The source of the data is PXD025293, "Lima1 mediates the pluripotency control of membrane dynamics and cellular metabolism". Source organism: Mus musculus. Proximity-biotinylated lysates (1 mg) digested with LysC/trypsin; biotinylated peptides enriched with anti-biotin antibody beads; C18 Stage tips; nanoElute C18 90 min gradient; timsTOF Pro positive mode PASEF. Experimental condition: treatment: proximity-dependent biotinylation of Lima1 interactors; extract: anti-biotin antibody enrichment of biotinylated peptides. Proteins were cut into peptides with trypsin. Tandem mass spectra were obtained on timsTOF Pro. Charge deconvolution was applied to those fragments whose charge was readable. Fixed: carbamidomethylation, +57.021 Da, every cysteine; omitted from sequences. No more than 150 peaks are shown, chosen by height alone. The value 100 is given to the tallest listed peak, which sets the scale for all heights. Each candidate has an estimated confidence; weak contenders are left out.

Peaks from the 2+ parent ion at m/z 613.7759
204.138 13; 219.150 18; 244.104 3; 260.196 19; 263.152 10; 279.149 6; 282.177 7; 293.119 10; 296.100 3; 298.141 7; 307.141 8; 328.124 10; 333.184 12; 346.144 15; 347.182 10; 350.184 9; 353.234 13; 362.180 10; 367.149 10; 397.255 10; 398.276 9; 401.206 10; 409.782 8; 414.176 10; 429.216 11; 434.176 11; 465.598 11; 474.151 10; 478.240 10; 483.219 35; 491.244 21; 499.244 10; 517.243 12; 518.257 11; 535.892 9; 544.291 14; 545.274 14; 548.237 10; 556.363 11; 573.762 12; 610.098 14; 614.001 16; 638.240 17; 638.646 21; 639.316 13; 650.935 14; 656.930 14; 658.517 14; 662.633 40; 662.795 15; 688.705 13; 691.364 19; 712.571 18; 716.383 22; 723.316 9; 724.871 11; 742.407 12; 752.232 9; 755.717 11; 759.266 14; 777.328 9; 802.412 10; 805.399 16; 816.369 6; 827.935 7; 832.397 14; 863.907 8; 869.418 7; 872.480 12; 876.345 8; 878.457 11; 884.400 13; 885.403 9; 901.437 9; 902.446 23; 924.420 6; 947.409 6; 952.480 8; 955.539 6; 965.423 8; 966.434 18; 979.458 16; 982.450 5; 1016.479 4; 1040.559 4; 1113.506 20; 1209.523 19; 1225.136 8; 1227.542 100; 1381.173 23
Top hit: GGFCNFM[Oxidation]HLK [90%]
Mods: oxidation on M7 | Chemical formula: C54H79N15O14S2 | Mass error: +0.0 ppm | Explained intensity: 12% | Bond coverage: 6 of 9 | From protein: Splicing factor U2AF 35 kDa subunit (U2af1, Q9D883) | Precursor neutral mass: 1225.537 Da | Stretches of unproven order: G1-F3, L9-K10
What each peak is: {"260.20": "y2", "397.26": "y3", "544.29": "y4", "691.36": "y5", "805.40": "y6", "965.42": "y7", "483.22": "y7^2", "901.44": "y7-CH4SO", "548.24": "y8-NH3^2", "244.10": "b3-H2O"}